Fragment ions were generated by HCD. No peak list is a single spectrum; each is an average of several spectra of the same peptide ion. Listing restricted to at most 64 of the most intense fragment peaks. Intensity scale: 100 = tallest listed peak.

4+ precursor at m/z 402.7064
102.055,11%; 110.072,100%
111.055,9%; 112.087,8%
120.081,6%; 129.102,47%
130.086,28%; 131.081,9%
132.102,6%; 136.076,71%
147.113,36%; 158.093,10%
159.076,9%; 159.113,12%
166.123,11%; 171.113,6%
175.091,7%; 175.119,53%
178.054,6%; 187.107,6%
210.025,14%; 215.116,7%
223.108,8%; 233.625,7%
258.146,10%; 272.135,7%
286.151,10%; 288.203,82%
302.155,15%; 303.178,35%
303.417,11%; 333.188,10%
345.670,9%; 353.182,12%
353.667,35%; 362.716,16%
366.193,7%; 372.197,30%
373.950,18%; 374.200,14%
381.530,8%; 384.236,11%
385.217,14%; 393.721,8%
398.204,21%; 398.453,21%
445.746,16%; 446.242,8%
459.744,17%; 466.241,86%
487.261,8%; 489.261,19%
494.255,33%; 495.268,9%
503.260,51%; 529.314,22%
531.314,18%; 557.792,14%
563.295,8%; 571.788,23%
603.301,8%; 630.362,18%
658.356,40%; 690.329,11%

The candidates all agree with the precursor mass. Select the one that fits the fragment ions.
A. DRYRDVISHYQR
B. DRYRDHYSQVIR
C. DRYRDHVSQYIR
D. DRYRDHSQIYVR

Answer A: DRYRDVISHYQR. Matched b and y ions per candidate: 14 for A, 5 for B, 5 for C and 4 for D.

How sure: firm, 99%
Peak assignments: 175.119 = y1, 303.178 = y2, 466.241 = y3, 233.625 = y3^2, 603.301 = y4, 302.155 = y4^2, 690.329 = y5, 345.670 = y5^2, 373.950 = y11^4, 272.135 = b2, 353.667 = b5^2, 459.744 = b7^2, 503.260 = b8^2, 571.788 = b9^2, 381.530 = b9^3, 158.093 = y1-17, 286.151 = y2-17, 494.255 = b8-18^2, 398.204 = parent-18^4, 398.453 = parent-17^4, 110.072 = H immonium, 112.087 = R-17 immonium, 136.076 = Y immonium, 374.200 = y11^4 M+1